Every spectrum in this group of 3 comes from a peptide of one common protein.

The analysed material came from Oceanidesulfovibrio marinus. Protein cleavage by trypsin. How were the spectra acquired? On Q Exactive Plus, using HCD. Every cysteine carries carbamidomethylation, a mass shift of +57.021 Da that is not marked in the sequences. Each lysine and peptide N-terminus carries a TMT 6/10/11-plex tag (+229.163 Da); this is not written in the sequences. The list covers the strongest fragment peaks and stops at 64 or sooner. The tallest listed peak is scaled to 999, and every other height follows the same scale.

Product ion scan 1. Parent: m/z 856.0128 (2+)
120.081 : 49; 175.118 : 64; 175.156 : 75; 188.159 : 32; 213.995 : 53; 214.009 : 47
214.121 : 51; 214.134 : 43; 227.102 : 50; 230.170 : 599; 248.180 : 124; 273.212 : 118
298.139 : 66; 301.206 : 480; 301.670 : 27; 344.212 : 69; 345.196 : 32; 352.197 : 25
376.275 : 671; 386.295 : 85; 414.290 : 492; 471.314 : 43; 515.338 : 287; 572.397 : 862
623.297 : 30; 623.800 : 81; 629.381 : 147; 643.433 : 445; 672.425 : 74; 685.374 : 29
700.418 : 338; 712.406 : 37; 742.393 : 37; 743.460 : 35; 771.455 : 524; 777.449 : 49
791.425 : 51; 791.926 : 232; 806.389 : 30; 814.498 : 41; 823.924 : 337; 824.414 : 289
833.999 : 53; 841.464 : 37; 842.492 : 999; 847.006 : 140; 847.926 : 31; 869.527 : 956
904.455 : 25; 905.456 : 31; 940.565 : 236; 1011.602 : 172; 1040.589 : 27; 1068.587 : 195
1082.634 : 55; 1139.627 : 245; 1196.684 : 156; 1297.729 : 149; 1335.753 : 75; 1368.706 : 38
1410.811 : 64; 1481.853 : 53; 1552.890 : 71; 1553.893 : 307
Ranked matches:
* ALTGGAAAPEAPVK 99%
Peak identities: 227.102 internal PE | 230.170 tag ion | 273.212 a1 | 298.139 internal APE | 301.206 b1 | 376.275 y1 | 386.295 a2 | 414.290 b2 | 515.338 b3 | 572.397 y3 | 629.381 b5 | 643.433 y4 | 672.425 a6 | 700.418 b6 | 743.460 a7 | 771.455 b7 | 814.498 a8 | 842.492 b8 | 847.006 parent-H2O++ | 869.527 y6 | 940.565 y7 | 1011.602 y8 | 1040.589 a10 | 1068.587 b10 | 1082.634 y9 | 1139.627 b11 | 1196.684 y11 | 1297.729 y12 | 1335.753 b13 | 1410.811 y13

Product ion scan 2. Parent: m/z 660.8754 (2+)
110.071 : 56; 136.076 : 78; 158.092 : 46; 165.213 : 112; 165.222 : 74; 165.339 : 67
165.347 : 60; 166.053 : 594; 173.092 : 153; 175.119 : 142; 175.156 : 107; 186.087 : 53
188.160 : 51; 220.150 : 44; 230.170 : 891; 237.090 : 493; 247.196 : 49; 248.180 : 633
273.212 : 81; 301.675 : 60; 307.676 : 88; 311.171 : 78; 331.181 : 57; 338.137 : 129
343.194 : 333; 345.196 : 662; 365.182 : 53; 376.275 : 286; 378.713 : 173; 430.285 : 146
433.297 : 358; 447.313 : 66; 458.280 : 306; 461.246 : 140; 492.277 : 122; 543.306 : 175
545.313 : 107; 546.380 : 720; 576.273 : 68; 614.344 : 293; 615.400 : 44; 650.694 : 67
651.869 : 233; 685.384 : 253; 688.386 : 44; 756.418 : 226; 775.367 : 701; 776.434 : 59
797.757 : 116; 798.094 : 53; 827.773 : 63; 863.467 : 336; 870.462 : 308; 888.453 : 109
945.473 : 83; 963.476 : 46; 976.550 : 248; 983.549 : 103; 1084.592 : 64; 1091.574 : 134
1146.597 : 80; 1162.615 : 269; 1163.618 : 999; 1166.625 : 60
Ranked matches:
* DISDDIGK 99%
Peak identities: 230.170 tag ion | 345.196 b1 | 376.275 y1 | 430.285 a2 | 433.297 y2 | 458.280 b2 | 545.313 b3 | 546.380 y3 | 651.869 parent-H2O++ | 775.367 b5 | 776.434 y5 | 863.467 y6 | 888.453 b6 | 945.473 b7 | 976.550 y7

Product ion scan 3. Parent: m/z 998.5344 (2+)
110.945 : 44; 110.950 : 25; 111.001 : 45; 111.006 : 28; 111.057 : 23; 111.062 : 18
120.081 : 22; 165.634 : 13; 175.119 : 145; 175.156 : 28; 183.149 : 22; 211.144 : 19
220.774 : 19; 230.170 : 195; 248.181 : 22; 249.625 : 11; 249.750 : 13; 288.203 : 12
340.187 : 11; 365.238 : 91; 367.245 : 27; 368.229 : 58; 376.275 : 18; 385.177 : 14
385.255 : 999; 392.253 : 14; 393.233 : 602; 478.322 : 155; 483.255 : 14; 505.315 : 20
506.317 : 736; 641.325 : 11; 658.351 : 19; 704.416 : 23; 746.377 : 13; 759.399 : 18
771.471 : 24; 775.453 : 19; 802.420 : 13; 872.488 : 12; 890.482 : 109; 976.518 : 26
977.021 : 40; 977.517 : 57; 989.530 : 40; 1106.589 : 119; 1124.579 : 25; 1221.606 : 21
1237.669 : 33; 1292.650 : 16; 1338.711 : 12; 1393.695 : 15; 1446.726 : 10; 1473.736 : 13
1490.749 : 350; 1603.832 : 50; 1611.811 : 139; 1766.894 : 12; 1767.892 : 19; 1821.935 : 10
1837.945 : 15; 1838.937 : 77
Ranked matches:
* YIPTADSFLTGTDPLR 99%
Peak identities: 120.081 imm F | 175.119 y1 | 183.149 internal IP-CO | 211.144 internal IP | 230.170 tag ion | 288.203 y2 | 365.238 a1 | 367.245 y3-H2O | 368.229 y3-NH3 | 385.255 y3 | 393.233 b1 | 478.322 a2 | 483.255 y4-NH3 | 506.317 b2 | 641.325 y6-NH3 | 658.351 y6 | 704.416 b4 | 759.399 y7 | 775.453 b5 | 802.420 y15++ | 872.488 y8 | 890.482 b6 | 977.517 b7 | 989.530 parent-H2O++ | 1106.589 y10 | 1124.579 b8 | 1221.606 y11 | 1237.669 b9 | 1292.650 y12 | 1338.711 b10 | 1393.695 y13 | 1490.749 y14 | 1603.832 y15 | 1611.811 b13 | 1821.935 b15

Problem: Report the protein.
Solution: Chemotaxis protein CheA (DQK91_17850, A0A6P1ZFE8).

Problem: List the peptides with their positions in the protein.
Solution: ALTGGAAAPEAPVK (148-161), YIPTADSFLTGTDPLR (183-198), DISDDIGK (402-409).

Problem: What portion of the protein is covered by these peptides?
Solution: A total of 38 of 707 residues (5%).